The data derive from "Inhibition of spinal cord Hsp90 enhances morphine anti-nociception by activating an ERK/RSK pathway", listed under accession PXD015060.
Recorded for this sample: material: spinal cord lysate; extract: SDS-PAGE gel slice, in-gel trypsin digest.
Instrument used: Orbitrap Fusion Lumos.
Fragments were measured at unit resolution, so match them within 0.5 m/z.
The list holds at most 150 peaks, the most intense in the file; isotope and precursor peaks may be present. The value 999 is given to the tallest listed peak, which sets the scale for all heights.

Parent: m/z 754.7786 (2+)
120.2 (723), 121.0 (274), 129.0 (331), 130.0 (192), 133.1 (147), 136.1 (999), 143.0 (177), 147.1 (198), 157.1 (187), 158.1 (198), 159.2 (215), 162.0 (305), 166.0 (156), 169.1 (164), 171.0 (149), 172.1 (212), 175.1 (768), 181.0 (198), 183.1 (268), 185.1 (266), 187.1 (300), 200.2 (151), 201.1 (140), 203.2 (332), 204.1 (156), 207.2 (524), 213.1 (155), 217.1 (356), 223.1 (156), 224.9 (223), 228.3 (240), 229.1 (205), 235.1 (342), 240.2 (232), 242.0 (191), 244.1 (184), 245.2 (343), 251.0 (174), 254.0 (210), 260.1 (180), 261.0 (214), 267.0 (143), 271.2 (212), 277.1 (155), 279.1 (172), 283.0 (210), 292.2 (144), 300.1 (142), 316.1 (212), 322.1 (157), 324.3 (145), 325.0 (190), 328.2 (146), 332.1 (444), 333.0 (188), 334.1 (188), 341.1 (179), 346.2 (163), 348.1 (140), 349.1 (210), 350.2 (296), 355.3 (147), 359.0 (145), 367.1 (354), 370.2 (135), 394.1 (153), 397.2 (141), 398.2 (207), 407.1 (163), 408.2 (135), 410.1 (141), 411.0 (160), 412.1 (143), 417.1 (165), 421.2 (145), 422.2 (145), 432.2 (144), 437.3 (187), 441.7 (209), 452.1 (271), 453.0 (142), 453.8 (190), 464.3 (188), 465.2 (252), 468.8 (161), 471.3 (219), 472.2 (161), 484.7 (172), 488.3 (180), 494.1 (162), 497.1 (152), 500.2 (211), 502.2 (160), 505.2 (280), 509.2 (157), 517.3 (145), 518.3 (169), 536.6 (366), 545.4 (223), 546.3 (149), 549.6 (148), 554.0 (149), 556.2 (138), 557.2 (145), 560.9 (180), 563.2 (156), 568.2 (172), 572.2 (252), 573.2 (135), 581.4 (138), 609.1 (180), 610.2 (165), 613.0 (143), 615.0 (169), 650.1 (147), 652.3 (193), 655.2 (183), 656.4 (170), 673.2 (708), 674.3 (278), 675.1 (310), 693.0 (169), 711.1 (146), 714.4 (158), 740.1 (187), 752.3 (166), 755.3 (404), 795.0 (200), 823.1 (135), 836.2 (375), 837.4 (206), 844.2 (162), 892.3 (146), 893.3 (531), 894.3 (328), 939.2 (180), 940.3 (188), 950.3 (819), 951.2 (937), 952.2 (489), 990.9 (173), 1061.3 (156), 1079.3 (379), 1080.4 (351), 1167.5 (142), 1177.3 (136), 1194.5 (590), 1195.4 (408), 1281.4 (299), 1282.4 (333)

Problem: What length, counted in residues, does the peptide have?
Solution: Number of residues: 12.

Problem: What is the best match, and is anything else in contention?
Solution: FS[Phospho]DEGGYTCFFR (99%)

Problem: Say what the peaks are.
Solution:
175.1: y1 +R
322.1: y2 +F
572.2: y4 +CF
893.3: y7 +GYT
950.3: y8 +G
1079.3: y9 +E
1194.5: y10 +D
157.1: y1-H2O
452.1: y3-NH3
217.1: b2-H3PO4
332.1: b3-H3PO4
655.2: y5-H2O or b6-H2O
673.2: b6 or y5
836.2: y6 or b7
136.1: Imm-Y
894.3: y7 isotope
1195.4: y10 isotope

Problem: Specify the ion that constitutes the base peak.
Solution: At m/z 136.1: Imm-Y, corresponding to the immonium ion of tyrosine.

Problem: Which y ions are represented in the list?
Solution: y1, y2, y4, y7, y8, y9 and y10.

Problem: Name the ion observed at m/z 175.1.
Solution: m/z 175.1, ion y1, the last residue (R), charge 1+.

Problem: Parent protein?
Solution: Myelin-oligodendrocyte glycoprotein (Mog, Q61885), residues 118 to 129.